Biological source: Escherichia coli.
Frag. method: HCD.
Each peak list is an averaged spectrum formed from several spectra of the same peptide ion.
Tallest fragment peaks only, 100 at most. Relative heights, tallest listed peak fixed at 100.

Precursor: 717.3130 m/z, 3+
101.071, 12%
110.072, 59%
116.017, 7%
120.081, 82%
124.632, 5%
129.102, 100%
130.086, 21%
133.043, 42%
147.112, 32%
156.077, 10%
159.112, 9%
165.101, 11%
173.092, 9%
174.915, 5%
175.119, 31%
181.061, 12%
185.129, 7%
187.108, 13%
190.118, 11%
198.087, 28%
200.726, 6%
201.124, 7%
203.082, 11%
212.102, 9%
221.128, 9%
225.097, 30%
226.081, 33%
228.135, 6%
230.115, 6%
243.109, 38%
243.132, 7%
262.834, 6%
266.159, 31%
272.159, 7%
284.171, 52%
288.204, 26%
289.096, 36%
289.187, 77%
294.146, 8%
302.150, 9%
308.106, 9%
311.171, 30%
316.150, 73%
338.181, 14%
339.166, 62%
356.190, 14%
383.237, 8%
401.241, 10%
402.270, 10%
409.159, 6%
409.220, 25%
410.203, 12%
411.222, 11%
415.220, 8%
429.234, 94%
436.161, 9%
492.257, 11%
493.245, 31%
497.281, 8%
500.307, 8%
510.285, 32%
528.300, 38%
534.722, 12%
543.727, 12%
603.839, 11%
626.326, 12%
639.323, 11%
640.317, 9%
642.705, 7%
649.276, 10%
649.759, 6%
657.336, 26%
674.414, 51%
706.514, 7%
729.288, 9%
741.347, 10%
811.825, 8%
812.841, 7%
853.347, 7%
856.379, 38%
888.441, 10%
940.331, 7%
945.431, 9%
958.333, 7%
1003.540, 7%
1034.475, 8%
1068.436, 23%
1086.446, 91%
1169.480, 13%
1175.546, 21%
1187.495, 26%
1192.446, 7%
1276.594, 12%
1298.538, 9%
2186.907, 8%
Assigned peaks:
y(1) 147.112
y(2) 284.171
y(3) 383.237
y(4) 497.281
y(5) 626.326
y(6) 741.347
y(7) 856.379
y(8) 1086.446
y(8)²⁺ 543.727
y(9) 1187.495
y(12)²⁺ 811.825
b(2) 243.109
b(3) 356.190
y(1)-H2O 129.102
y(1)-NH3 130.086
y(2)-H2O 266.159
y(8)-H2O 1068.436
y(8)-H2O²⁺ 534.722
y(9)-H2O 1169.480
y(10)-NH3 1298.538
y(10)-H2O²⁺ 649.276
y(10)-NH3²⁺ 649.759
y(11)-H2O²⁺ 729.288
y(13)-H2O²⁺ 853.347
b(2)-H2O 225.097
b(2)-NH3 226.081
b(3)-H2O 338.181
b(3)-NH3 339.166
b(4)-H2O 409.220
b(4)-NH3 410.203
b(6)-H2O 657.336
b(8)-H2O 945.431
a(1) 101.071
internal AT 173.092
internal LA 185.129
internal QT-H2O 212.102
internal NL 228.135
internal QT 230.115
internal C[Carbamidomethyl]Q 289.096
internal FC[Carbamidomethyl] 308.106
internal TFC[Carbamidomethyl] 409.159
internal FC[Carbamidomethyl]Q 436.161
H immonium 110.072
F immonium 120.081
C(cam) immonium 133.043
Ranked matches:
#1 QNLATFC[Carbamidomethyl]QTW[Carboxy]DDENVHK: 0.99
Modifications: carbamidomethylation on C7 and carboxylation on W10
Explained intensity: 56%
Backbone bonds with an ion: 12 of 16
Residues whose order the peaks leave open: Q1-N2, A4-T5, F6-Q8